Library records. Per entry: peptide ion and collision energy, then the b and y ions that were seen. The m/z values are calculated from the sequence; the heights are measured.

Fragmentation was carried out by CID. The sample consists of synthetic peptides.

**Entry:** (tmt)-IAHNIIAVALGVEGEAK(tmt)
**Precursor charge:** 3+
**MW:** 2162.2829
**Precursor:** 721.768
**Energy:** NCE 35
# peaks
333.200:10 b4(2+)
376.276:250 y1
389.742:30 b5(2+)
446.284:40 b6(2+)
447.313:250 y2
481.803:120 b7(2+)
516.300:10 y8(2+)
531.337:110 b8(2+)
551.819:10 y9(2+)
566.856:340 b9(2+)
576.355:140 y3
623.398:170 b10(2+)
633.377:519 y4
651.908:370 b11(2+)
665.393:10 b4
693.414:50 y12(2+)
701.443:190 b12(2+)
762.419:240 y5
765.964:599 b13(2+)
778.477:10 b5
794.475:180 b14(2+)
858.996:779 b15(2+)
861.488:100 y6
891.561:20 b6
894.514:999 b16(2+)
918.509:200 y7
962.598:10 b7
1031.593:30 y8
1061.667:40 b8
1102.631:10 y9
1132.704:20 b9
$$$$

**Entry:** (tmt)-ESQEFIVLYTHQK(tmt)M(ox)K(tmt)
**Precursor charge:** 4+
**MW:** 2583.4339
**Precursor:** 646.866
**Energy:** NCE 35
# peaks
376.276:59 y1
382.567:59 y5(3+)
416.250:59 y6(3+)
440.788:118 y3(2+)
470.604:88 y7(3+)
504.817:206 y4(2+)
508.299:147 y8(3+)
523.311:59 y2
541.322:323 y9(3+)
573.347:411 y5(2+)
574.303:118 b3
579.016:88 y10(3+)
623.871:441 y6(2+)
628.039:88 y11(3+)
688.051:147 b13(3+)
703.346:441 b4
705.402:999 y7(2+)
737.062:29 b14(3+)
742.750:59 y14(3+)
761.944:705 y8(2+)
788.914:88 b11(2+)
811.479:676 y9(2+)
850.414:500 b5
852.943:88 b12(2+)
868.021:206 y10(2+)
963.498:294 b6
1062.567:176 b7
1175.651:88 b8
$$$$

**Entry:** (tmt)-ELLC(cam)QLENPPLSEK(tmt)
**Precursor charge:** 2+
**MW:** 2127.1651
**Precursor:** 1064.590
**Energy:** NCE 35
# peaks
359.213:90 b1
376.276:150 y1
472.297:70 b2
505.318:20 y2
585.381:20 b3
628.358:10 y9(2+)
705.434:30 y4
745.412:10 b4
772.403:170 y11(2+)
802.487:30 y5
828.945:330 y12(2+)
873.470:50 b5
885.487:40 y13(2+)
899.540:999 y6
986.554:120 b6
1013.583:80 y7
1115.597:10 b7
1142.625:20 y8
1229.640:819 b8
1326.693:20 b9
1543.799:10 y11
1656.883:240 y12
1752.904:50 b13
1769.967:50 y13
$$$$

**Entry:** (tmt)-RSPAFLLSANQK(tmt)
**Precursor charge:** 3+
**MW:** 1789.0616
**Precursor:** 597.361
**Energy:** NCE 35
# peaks
237.155:10 b2(2+)
252.671:10 y2(2+)
309.692:70 y3(2+)
321.200:20 b4(2+)
345.211:20 y4(2+)
376.276:400 y1
386.271:50 b1
388.727:30 y5(2+)
394.734:160 b5(2+)
445.269:40 y6(2+)
451.276:500 b6(2+)
473.303:20 b2
504.334:310 y2
507.819:899 b7(2+)
551.335:999 b8(2+)
570.356:20 b3
575.345:20 y8(2+)
586.853:549 b9(2+)
618.377:549 y3
641.393:20 b4
643.875:350 b10(2+)
689.414:310 y4
707.904:430 b11(2+)
776.446:539 y5
788.462:100 b5
889.530:100 y6
901.546:170 b6
1002.615:20 y7
1014.630:130 b7
1101.662:30 b8
1172.699:30 b9
$$$$

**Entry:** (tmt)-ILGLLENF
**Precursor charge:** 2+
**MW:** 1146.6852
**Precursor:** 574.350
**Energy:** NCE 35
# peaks
166.086:30 y1
280.129:300 y2
343.254:130 b1
409.172:170 y3
456.338:90 b2
513.360:30 b3
522.256:210 y4
626.444:669 b4
692.361:50 y6
739.528:999 b5
805.445:90 y7
868.570:819 b6
982.613:220 b7
$$$$

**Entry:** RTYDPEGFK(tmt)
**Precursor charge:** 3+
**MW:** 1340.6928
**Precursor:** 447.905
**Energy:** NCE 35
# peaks
129.582:10 b2(2+)
262.176:180 y2(2+)
290.686:370 y3(2+)
317.153:60 b5(2+)
355.208:10 y4(2+)
376.276:999 y1
381.674:380 b6(2+)
403.734:100 y5(2+)
410.185:320 b7(2+)
421.219:40 b3
461.248:100 y6(2+)
483.719:919 b8(2+)
523.344:260 y2
536.246:250 b4
580.366:370 y3
593.303:50 y8(2+)
633.299:60 b5
762.342:300 b6
819.363:150 b7
$$$$

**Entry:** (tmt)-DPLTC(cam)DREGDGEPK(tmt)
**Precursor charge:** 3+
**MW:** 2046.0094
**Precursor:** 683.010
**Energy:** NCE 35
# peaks
345.197:410 b1
376.276:40 y1
442.250:10 b2
473.328:539 y2
544.274:50 b7(2+)
555.334:50 b3
558.796:360 y8(2+)
602.371:10 y3
608.795:40 b8(2+)
616.309:20 y9(2+)
637.306:20 b9(2+)
656.382:40 b4
659.393:719 y4
694.819:999 b10(2+)
696.325:160 y10(2+)
723.330:20 b11(2+)
746.849:40 y11(2+)
774.419:40 y5
787.851:300 b12(2+)
803.391:10 y12(2+)
816.412:30 b5
831.441:40 y6
851.917:979 y13(2+)
931.439:190 b6
960.484:40 y7
1231.612:40 y9
1388.631:10 b10
$$$$

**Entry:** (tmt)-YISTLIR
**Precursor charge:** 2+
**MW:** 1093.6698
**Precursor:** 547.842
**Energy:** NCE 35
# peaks
175.119:250 y1
288.203:30 y2
393.234:270 b1
401.287:30 y3
502.335:50 y4
506.318:180 b2
589.367:230 y5
593.350:90 b3
694.397:430 b4
702.451:450 y6
807.481:999 b5
920.565:539 b6
$$$$

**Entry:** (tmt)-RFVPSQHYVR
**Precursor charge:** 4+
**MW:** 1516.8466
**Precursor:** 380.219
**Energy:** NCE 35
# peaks
175.119:140 y1
193.639:40 b1(2+)
219.129:40 y3(2+)
234.794:20 y5(3+)
267.173:30 b2(2+)
274.187:330 y2
287.658:410 y4(2+)
296.156:30 y7(3+)
316.708:110 b3(2+)
329.179:40 y8(3+)
351.688:440 y5(2+)
361.208:400 b7(3+)
365.234:210 b4(2+)
386.271:40 b1
395.204:90 y6(2+)
408.750:280 b5(2+)
415.563:110 b8(3+)
437.251:959 y3
443.730:220 y7(2+)
448.586:90 b9(3+)
472.779:999 b6(2+)
493.264:20 y8(2+)
533.340:40 b2
541.309:420 b7(2+)
566.799:10 y9(2+)
574.310:170 y4
622.841:10 b8(2+)
632.408:10 b3
816.493:20 b5
$$$$

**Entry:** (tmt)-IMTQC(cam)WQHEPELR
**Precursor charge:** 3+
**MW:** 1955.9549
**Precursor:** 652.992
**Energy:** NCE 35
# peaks
288.203:410 y2
343.254:80 b1
390.704:50 y6(2+)
454.733:10 y7(2+)
474.295:60 b2
514.298:609 y4
547.773:40 y8(2+)
575.342:100 b3
627.788:100 y9(2+)
643.341:270 y5
657.818:130 b8(2+)
703.401:200 b4
722.339:999 b9(2+)
742.341:30 y11(2+)
770.866:50 b10(2+)
780.400:430 y6
807.861:40 y12(2+)
835.387:969 b11(2+)
863.432:290 b5
891.929:100 b12(2+)
908.458:160 y7
1049.511:90 b6
1094.538:40 y8
1177.570:220 b7
$$$$